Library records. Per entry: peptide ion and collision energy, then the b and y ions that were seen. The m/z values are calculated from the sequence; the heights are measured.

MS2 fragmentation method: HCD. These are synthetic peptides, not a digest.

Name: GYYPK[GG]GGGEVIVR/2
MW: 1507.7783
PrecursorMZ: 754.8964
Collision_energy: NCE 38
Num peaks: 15
175.119 17 y1
221.092 7 b2
274.187 5 y2
384.155 2 b3
387.271 4 y3
514.796 10 y9++
563.322 79 y10++
615.382 1 y5
644.854 3 y11++
672.404 4 y6
729.425 15 y7
786.447 100 y8
1028.585 31 y9
1125.637 63 y10
1288.701 4 y11

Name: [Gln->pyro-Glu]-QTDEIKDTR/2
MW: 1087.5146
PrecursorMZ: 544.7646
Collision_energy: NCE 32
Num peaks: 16
175.119 14 y1
213.087 2 b2
260.148 2 y4++
276.167 100 y2
316.690 5 y5++
328.114 12 b3
381.211 5 y6++
391.194 36 y3
438.725 4 y7++
457.157 25 b4
489.249 2 y8++
519.289 29 y4
570.241 4 b5
632.373 11 y5
761.415 3 y6
813.362 32 b7

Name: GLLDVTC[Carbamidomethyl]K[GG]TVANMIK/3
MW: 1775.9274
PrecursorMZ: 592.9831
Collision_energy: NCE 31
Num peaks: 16
147.113 56 y1
171.113 52 b2
260.197 24 y2
284.197 14 b3
391.237 12 y3
505.280 23 y4
576.317 100 y5
589.805 19 y9++
640.328 70 y10++
675.386 28 y6
689.863 34 y11++
747.376 70 y12++
759.376 12 b13++
776.433 59 y7
803.918 68 y13++
1018.571 26 y8

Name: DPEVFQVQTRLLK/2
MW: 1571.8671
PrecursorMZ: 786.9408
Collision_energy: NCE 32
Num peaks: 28
147.113 10 y1
213.087 19 b2
260.197 6 y2
342.130 100 b3
373.281 2 y3
441.198 34 b4
493.311 2 y8++
529.382 6 y4
566.846 9 y9++
588.266 12 b5
600.804 12 b10++
616.380 11 y10++
630.430 11 y5
657.346 1 b11++
680.901 4 y11++
716.325 8 b6
729.427 55 y12++
758.488 27 y6
815.393 5 b7
857.557 35 y7
985.615 41 y8
1044.500 1 b9
1132.684 85 y9
1200.601 2 b10
1231.752 19 y10
1313.685 4 b11
1360.795 7 y11
1426.769 6 b12

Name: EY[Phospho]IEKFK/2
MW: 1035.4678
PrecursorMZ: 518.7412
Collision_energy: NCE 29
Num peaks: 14
147.113 58 y1
294.181 100 y2
332.705 2 y5++
373.080 43 b2
422.276 85 y3
445.688 1 b6++
454.220 28 y6++
486.164 16 b3
551.319 79 y4
615.206 11 b4
664.403 78 y5
743.301 6 b5
890.370 23 b6
907.432 19 y6

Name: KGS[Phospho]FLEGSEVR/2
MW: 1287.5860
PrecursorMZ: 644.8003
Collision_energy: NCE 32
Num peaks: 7
175.119 100 y1
186.124 32 b2
274.187 34 y2
547.283 32 y5
676.326 32 y6
789.410 28 y7
936.479 29 y8

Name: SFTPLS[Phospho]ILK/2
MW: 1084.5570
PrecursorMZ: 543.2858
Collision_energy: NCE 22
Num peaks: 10
147.113 4 y1
235.108 60 b2
260.197 2 y2
336.155 44 b3
375.712 10 y6++
426.236 40 y7++
499.770 2 y8++
540.279 3 y4
750.416 100 y6
851.464 74 y7

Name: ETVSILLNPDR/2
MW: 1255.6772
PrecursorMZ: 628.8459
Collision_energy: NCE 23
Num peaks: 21
175.119 4 y1
231.098 14 b2
290.146 1 y2
330.166 10 b3
364.208 1 y6++
387.199 48 y3
417.198 12 b4
420.751 3 y7++
464.267 4 y8++
501.242 81 y4
513.801 10 y9++
530.282 11 b5
564.325 1 y10++
614.326 78 y5
643.366 13 b6
727.410 100 y6
756.450 5 b7
840.494 20 y7
870.493 3 b8
927.526 41 y8
1026.594 11 y9

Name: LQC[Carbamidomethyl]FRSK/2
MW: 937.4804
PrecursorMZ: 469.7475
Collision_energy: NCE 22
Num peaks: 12
147.113 2 y1
234.145 2 y2
242.150 39 b2
349.176 5 y5++
390.246 2 y3
402.181 6 b3
413.205 35 y6++
537.314 12 y4
697.345 100 y5
705.350 4 b5
792.382 2 b6
825.404 10 y6